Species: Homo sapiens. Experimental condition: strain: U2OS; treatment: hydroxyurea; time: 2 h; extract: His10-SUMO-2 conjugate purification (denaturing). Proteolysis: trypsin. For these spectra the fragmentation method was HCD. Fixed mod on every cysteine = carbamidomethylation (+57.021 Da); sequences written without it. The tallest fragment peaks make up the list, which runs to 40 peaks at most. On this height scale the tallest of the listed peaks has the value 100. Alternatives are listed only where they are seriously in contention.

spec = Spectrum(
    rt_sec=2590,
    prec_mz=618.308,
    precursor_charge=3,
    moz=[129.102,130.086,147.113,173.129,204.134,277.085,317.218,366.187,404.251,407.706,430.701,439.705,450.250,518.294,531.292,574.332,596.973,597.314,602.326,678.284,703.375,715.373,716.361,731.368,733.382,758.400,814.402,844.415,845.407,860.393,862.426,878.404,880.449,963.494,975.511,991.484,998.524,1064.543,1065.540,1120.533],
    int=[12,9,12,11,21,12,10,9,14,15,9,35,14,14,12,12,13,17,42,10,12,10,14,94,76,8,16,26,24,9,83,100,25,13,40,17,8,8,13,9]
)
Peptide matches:
1) SLRSSAEM[Oxidation]IENTNSLGK: 0.99
Modified residues: oxidation on M8
Formula: C74H129N23O30S
Theoretical neutral mass: 1851.8996 Da
Cleavages seen: 11 of 16
Protein match: Zinc finger MYM-type protein 4 (ZMYM4, Q5VZL5)
Position in protein: 536-552
Taxon: Homo sapiens
Neutral mass: 1851.902 Da
What each peak is: 129.102 = y(1)-H2O; 130.086 = y(1)-NH3; 147.113 = y(1); 173.129 = a(2); 204.134 = y(2); 277.085 = internal EM[Oxidation]; 317.218 = y(3); 366.187 = b(7)²⁺; 404.251 = y(4); 430.701 = b(8)-H2O²⁺; 439.705 = b(8)²⁺; 518.294 = y(5); 531.292 = b(5); 574.332 = a(6); 596.973 = parent-CH4SO³⁺; 602.326 = b(6); 703.375 = a(7); 715.373 = y(7)-H2O; 716.361 = y(7)-NH3; 731.368 = b(7); 733.382 = y(7); 814.402 = b(8)-CH4SO; 844.415 = y(8)-H2O; 845.407 = y(8)-NH3; 860.393 = b(8)-H2O; 862.426 = y(8); 878.404 = b(8); 963.494 = a(9); 975.511 = y(9); 991.484 = b(9); 1120.533 = b(10)